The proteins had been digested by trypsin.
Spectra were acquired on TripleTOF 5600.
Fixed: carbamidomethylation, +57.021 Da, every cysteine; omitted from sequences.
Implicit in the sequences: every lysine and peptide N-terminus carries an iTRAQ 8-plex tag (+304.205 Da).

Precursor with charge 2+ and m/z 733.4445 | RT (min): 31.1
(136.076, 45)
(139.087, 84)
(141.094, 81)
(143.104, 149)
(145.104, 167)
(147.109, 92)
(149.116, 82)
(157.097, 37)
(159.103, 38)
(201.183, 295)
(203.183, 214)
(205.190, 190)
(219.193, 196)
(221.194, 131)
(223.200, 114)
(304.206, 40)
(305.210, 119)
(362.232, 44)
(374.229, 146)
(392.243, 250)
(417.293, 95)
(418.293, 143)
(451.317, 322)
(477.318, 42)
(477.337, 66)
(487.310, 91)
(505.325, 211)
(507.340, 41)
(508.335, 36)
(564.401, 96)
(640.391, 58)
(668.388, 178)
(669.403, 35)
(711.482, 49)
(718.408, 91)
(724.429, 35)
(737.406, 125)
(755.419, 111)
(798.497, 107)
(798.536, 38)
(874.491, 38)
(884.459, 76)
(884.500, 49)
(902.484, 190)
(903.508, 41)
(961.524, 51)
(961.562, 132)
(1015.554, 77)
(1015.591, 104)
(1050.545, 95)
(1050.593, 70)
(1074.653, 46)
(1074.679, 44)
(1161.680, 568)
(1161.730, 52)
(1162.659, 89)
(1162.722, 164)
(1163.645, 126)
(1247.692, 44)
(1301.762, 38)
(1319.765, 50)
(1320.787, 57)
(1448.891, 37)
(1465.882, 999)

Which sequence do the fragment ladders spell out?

The precursor at m/z 733.4445, charge 2+, has a neutral mass of 1464.874 Da.

The y ions, taken from the C-terminus, build up from water plus a proton (19.018):
y1 451.317: +432.299 = K(+304.21)
y2 564.401: +113.084 = L/I
y4 798.497: +234.096 = possibly A + Y, or F + S, or H + P (order not shown)
y5 961.562: +163.065 = Y
y6 1074.653: +113.091 = L/I
Interval from the last y ion to the full peptide (MH+): 391.23 = S with the terminal +304.21

b ladder as read from the N-terminus, with a proton (1.007) as the base:
b1 392.243: +391.236 = S with the terminal +304.21
b2 505.325: +113.082 = L/I
b3 668.388: +163.063 = Y
b4 755.419: +87.031 = S
b5 902.484: +147.065 = F
What remains between the final b ion and the whole peptide (MH+, less water)? 545.39 = possibly K(+304.21) + L/I (order not shown)

The peptide in the match is SLYSFIK, at 1464.880 Da by calculation. The mass differences alone cannot distinguish L from I.

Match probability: 0.99
Ion assignments: [(451.317, "y1"), (564.401, "y2"), (798.497, "y4"), (961.562, "y5"), (1074.653, "y6"), (392.243, "b1"), (505.325, "b2"), (668.388, "b3"), (755.419, "b4"), (902.484, "b5"), (487.310, "b2-H2O"), (737.406, "b4-H2O"), (477.337, "a2"), (640.391, "a3"), (874.491, "a5"), (724.429, "prec-H2O^2"), (1465.882, "prec"), (136.076, "imm(Y)"), (305.210, "whole tag")]